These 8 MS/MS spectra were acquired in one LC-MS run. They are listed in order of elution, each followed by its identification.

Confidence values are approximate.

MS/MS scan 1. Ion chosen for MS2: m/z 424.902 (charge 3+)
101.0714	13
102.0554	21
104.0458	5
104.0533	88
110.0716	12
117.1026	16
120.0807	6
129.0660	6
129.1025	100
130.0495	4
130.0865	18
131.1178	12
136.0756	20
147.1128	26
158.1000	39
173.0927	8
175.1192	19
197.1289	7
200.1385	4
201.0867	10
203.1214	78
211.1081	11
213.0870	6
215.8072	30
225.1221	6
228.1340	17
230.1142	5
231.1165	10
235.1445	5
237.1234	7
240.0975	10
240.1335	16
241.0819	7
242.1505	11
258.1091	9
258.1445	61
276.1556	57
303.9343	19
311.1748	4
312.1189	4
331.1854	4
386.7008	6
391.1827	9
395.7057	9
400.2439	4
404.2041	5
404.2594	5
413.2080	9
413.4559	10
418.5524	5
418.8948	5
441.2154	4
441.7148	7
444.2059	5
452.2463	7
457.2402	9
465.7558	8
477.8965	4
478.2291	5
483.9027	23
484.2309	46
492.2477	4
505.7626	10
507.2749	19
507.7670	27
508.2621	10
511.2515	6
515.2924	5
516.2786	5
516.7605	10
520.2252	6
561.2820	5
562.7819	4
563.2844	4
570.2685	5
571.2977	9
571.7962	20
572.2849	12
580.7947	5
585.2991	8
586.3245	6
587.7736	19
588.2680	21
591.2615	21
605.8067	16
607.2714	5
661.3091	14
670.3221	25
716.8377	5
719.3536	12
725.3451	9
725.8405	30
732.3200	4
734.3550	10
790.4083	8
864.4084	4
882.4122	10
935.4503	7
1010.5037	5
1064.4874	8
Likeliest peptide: LQQLEEQTKR
ID confidence: good
Taxon: Mus musculus
Fragment ions: {"507.7670": "y8-NH3²⁺", "102.0554": "immonium E", "571.7962": "y9-NH3²⁺", "507.2749": "y8-H2O²⁺", "175.1192": "y1", "101.0714": "immonium Q", "242.1505": "b2", "571.2977": "y9-H2O²⁺", "395.7057": "y6²⁺", "790.4083": "y6", "452.2463": "y7²⁺", "386.7008": "y6-H2O²⁺", "225.1221": "b2-NH3", "404.2594": "y3", "515.2924": "y4-NH3", "516.2786": "y8²⁺", "418.8948": "parent-H2O³⁺", "331.1854": "y5²⁺"}
Likely co-fragmented peptide: MVQEAEKYKAEDEK (4+, m/z 425.21): y1 147.1128, b2 231.1165, y2 276.1556, y3 391.1827, y4 520.2252, y5 591.2615, y6 719.3536

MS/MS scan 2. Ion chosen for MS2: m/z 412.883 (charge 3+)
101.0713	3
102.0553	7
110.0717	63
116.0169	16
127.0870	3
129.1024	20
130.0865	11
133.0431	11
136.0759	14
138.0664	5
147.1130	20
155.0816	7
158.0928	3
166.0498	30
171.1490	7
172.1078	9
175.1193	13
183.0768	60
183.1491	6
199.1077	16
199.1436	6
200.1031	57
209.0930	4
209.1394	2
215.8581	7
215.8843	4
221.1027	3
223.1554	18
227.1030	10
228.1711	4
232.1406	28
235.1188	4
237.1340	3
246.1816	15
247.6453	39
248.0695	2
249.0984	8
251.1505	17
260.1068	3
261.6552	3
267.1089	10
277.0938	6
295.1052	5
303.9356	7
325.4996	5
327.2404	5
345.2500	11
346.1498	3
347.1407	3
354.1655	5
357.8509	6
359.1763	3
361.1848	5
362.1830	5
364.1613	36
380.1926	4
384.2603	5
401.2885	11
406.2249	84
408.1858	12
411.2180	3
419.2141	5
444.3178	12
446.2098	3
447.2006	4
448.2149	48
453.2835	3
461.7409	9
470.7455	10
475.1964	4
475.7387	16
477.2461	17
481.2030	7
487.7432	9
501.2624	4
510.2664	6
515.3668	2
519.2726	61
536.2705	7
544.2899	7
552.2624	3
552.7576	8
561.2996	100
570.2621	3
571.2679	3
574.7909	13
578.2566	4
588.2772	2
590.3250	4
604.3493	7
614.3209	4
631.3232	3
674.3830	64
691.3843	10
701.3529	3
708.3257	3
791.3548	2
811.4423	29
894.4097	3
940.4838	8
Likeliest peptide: AQPEHIISEGR
ID confidence: firm
Taxon: Mus musculus
Fragment ions: {"561.2996": "y5", "406.2249": "y7²⁺", "674.3830": "y6", "110.0717": "immonium H", "519.2726": "y9²⁺", "183.0768": "b2-NH3", "200.1031": "b2", "448.2149": "y4", "364.1613": "int(PEH)", "811.4423": "y7", "232.1406": "y2", "223.1554": "int(HI-CO)", "251.1505": "int(HI)", "477.2461": "int(PEHI)", "199.1077": "int(PE-CO)", "574.7909": "y10-NH3²⁺", "175.1193": "y1", "408.1858": "b4-H2O", "267.1089": "int(EH)", "227.1030": "int(PE)", "470.7455": "y8²⁺", "461.7409": "y8-H2O²⁺", "172.1078": "a2", "249.0984": "int(EH-H2O)", "940.4838": "y8", "102.0553": "immonium E", "510.2664": "y9-H2O²⁺", "362.1830": "int(EHI-H2O)", "361.1848": "y3", "209.0930": "int(PE-H2O)", "380.1926": "int(EHI)", "346.1498": "int(PEH-H2O)", "101.0713": "immonium Q", "158.0928": "y1-NH3"}

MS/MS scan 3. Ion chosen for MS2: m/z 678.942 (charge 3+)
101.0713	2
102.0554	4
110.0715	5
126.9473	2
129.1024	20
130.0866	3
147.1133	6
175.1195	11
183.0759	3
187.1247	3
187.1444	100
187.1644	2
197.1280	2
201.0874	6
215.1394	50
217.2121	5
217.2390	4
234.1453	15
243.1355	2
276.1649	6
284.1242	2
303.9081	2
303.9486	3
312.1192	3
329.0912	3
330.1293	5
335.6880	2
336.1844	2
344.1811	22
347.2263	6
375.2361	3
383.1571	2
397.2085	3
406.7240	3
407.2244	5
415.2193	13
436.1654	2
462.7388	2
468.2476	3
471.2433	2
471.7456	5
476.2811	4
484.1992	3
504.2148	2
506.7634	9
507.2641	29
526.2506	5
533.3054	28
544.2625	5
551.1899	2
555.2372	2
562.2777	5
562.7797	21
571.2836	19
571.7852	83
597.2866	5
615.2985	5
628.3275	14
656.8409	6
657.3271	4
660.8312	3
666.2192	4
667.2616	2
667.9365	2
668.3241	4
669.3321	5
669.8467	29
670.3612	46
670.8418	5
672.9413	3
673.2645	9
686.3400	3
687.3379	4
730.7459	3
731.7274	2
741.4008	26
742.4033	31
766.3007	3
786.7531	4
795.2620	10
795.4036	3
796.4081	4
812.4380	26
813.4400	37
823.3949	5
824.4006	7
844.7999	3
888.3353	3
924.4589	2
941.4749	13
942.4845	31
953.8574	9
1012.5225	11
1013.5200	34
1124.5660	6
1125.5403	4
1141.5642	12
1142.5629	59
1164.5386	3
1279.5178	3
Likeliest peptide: KMEDDHDDDDDEEVISK
ID confidence: firm
Taxon: Mus musculus
Fragment ions: {"215.1394": "y4-NH3²⁺", "344.1811": "y6-NH3²⁺", "129.1024": "y1-H2O", "234.1453": "y2", "795.2620": "b13²⁺", "953.8574": "y16²⁺", "673.2645": "parent-NH3³⁺", "347.2263": "y3", "147.1133": "y1", "110.0715": "immonium H", "102.0554": "immonium E", "786.7531": "b13-NH3²⁺", "666.2192": "b11²⁺", "130.0866": "y1-NH3", "888.3353": "y15²⁺", "844.7999": "b14²⁺", "730.7459": "b12²⁺", "766.3007": "y13²⁺", "672.9413": "parent-H2O³⁺", "1279.5178": "y11", "551.1899": "b9²⁺", "504.2148": "b4", "436.1654": "b7²⁺"}

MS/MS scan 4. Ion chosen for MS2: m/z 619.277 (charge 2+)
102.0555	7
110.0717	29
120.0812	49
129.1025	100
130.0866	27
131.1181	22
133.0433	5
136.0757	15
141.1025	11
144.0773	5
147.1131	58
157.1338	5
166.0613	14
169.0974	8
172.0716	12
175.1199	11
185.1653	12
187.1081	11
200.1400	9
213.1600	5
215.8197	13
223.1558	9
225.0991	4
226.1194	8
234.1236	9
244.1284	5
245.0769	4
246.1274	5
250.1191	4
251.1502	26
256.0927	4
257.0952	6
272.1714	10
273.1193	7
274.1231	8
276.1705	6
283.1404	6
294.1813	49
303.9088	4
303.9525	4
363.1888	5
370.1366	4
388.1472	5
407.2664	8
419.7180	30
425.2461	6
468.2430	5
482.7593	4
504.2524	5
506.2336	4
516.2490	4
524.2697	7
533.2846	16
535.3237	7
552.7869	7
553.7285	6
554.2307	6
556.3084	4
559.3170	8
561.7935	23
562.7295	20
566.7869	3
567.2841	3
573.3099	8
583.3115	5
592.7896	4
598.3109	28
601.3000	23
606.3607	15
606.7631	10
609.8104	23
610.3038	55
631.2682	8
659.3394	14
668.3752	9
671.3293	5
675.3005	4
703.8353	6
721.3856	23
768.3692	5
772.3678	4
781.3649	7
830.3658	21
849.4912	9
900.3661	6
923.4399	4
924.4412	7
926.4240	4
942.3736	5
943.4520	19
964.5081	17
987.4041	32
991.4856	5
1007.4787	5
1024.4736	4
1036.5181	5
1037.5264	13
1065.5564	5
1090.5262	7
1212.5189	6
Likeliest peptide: IHSC[+57.0215]FAMTDR
ID confidence: good
Taxon: Mus musculus
Fragment ions: {"120.0812": "immonium F", "987.4041": "y8", "110.0717": "immonium H", "251.1502": "b2", "562.7295": "y9²⁺", "175.1199": "y1", "223.1558": "a2", "273.1193": "y2-NH3", "554.2307": "y9-NH3²⁺", "553.7285": "y9-H2O²⁺", "900.3661": "y7", "133.0433": "immonium C(cam)"}

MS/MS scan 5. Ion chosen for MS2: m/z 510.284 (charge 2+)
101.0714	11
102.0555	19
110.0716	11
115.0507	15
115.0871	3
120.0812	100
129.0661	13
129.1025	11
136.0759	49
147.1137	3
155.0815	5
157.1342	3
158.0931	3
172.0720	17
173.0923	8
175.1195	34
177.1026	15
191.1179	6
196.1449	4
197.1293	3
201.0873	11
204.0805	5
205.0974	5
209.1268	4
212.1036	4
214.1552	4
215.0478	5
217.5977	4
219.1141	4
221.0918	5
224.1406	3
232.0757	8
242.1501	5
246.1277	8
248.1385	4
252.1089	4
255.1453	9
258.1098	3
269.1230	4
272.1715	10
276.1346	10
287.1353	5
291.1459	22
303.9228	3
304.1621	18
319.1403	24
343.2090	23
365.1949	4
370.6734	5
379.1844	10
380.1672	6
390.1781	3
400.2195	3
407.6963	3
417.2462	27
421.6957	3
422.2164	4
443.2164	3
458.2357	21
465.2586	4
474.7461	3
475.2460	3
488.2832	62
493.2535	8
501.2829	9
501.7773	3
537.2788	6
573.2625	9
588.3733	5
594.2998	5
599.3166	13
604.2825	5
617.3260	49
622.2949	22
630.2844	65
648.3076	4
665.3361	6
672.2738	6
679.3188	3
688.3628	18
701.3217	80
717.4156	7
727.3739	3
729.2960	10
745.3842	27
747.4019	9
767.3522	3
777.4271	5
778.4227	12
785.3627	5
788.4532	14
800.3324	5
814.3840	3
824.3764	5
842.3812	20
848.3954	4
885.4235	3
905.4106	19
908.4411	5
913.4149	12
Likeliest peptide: QLLQYQAR
ID confidence: good
Taxon: Mus musculus
Fragment ions: {"136.0759": "immonium Y", "175.1195": "y1", "778.4227": "y6", "101.0714": "a1", "501.2829": "parent-H2O²⁺", "665.3361": "y5", "537.2788": "y4", "242.1501": "b2", "214.1552": "a2", "648.3076": "y5-NH3", "158.0931": "y1-NH3", "224.1406": "b2-H2O", "501.7773": "parent-NH3²⁺"}
Likely co-fragmented peptide: IGGHGAEYGAEALER (3+, m/z 510.58): y2 304.1621, b4 365.1949, y3 417.2462, b5 422.2164, y4 488.2832, b6 493.2535, y5 617.3260, b7 622.2949, y6 688.3628, y7 745.3842, b8 785.3627, b9 842.3812, b10 913.4149

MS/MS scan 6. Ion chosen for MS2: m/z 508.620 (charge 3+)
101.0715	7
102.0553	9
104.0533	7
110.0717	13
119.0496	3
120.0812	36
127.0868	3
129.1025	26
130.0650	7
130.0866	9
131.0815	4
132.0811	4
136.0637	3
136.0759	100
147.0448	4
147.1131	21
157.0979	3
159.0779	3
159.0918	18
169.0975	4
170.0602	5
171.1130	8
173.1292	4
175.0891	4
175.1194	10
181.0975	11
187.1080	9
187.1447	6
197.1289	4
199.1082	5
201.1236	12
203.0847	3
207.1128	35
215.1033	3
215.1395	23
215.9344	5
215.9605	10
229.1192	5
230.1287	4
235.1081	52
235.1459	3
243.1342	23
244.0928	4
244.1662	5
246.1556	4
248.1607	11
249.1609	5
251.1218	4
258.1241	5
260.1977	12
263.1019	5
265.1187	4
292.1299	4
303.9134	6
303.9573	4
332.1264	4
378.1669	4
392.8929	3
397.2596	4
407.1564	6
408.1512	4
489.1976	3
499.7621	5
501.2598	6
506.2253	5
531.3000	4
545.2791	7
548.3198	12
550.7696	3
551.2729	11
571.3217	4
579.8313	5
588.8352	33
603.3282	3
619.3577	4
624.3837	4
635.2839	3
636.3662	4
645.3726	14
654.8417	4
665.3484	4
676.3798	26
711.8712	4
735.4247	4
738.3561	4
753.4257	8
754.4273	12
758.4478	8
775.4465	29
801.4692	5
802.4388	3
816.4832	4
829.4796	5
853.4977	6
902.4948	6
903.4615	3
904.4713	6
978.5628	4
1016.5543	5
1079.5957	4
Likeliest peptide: AYLPTDKQFLVTK
ID confidence: firm
Taxon: Mus musculus
Fragment ions: {"136.0759": "immonium Y", "235.1081": "b2", "120.0812": "immonium F", "207.1128": "a2", "588.8352": "y10²⁺", "129.1025": "y1-H2O", "147.1131": "y1", "645.3726": "y11²⁺", "248.1607": "y2", "130.0866": "y1-NH3", "101.0715": "immonium Q", "579.8313": "y10-H2O²⁺", "636.3662": "y11-H2O²⁺", "978.5628": "y8", "531.3000": "y9-H2O²⁺", "392.8929": "y10³⁺"}
Likely co-fragmented peptide: YQDVYVELNHIK (3+, m/z 507.60): y2 260.1977, b2 292.1299, b3 407.1564, b4 506.2253, y5 624.3837, y6 753.4257

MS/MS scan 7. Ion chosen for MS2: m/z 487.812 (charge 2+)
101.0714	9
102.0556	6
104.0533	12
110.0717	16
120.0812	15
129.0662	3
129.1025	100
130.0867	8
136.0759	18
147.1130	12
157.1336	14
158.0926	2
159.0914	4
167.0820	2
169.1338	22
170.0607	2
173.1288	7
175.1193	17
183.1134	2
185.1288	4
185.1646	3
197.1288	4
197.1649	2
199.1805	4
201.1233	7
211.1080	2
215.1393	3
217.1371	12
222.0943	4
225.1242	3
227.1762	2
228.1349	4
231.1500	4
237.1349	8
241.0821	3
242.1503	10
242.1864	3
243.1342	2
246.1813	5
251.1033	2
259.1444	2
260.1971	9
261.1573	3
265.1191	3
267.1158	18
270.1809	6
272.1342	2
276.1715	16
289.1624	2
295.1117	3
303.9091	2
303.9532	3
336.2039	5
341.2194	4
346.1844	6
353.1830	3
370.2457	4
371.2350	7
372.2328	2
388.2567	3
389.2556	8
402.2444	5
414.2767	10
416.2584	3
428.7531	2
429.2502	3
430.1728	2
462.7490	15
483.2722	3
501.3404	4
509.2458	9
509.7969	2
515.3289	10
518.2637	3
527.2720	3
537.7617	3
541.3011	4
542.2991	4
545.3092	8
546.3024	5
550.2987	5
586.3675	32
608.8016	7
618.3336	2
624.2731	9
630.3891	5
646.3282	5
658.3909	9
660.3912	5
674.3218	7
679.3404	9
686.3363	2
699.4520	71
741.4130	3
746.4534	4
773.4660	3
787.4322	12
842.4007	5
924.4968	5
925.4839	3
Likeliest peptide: FKLALINR
ID confidence: firm
Taxon: Mus musculus
Fragment ions: {"699.4520": "y6", "586.3675": "y5", "175.1193": "y1", "276.1715": "b2", "120.0812": "immonium F", "414.2767": "y7²⁺", "515.3289": "y4", "389.2556": "b3", "402.2444": "y3", "341.2194": "int(LIN)", "272.1342": "y2-NH3", "289.1624": "y2", "372.2328": "b3-NH3", "158.0926": "y1-NH3", "259.1444": "b2-NH3"}

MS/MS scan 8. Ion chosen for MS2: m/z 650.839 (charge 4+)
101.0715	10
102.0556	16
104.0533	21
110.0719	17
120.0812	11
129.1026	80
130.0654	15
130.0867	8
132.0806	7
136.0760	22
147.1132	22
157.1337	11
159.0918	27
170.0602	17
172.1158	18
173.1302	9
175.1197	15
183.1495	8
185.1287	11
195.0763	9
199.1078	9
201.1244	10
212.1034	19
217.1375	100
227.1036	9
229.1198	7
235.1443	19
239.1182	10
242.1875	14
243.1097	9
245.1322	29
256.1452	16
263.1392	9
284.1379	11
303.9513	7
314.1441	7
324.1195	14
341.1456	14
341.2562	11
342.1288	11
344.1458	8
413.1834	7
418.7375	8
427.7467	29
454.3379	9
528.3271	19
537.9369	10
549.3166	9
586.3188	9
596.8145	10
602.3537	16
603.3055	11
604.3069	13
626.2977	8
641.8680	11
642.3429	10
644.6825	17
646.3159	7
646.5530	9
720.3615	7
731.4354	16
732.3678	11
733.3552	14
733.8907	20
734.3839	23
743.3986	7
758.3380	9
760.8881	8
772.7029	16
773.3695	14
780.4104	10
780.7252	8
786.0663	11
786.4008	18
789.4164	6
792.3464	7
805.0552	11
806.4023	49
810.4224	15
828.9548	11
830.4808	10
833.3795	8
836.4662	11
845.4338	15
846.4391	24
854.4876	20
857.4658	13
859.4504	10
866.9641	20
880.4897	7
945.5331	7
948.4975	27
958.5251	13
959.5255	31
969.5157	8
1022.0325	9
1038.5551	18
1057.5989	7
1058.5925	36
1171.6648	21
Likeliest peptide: MIAGANFYIVGRDPAGMPHPETKK
ID confidence: good
Fragment ions: {"217.1375": "a2", "129.1026": "y1-H2O", "245.1322": "b2", "948.4975": "y17²⁺", "136.0760": "immonium Y", "147.1132": "y1", "104.0533": "immonium M", "866.9641": "y16²⁺", "786.4008": "y22³⁺ 13C", "110.0719": "immonium H", "602.3537": "y5", "102.0556": "immonium E", "810.4224": "y15²⁺", "341.1456": "int(DPAG)", "836.4662": "y7", "786.0663": "y22³⁺", "120.0812": "immonium F", "596.8145": "y11²⁺", "1022.0325": "y18²⁺", "243.1097": "int(GAN)", "760.8881": "y14²⁺", "418.7375": "y7²⁺", "130.0867": "y1-NH3", "314.1441": "int(AGAN)"}
Likely co-fragmented peptide: KLVILEGELER (2+, m/z 649.89): y1 175.1197, b2 242.1875, b3 341.2562, b4 454.3379, y7 845.4338, y8 958.5251, y9 1057.5989

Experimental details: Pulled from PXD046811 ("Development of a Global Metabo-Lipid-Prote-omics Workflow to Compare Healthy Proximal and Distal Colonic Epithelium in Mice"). Species: Mus musculus. Sample details: genotype: wild type; health: healthy. Proteins were subjected to digestion with trypsin. MS instrument: Q Exactive HF-X | fragmentation: HCD.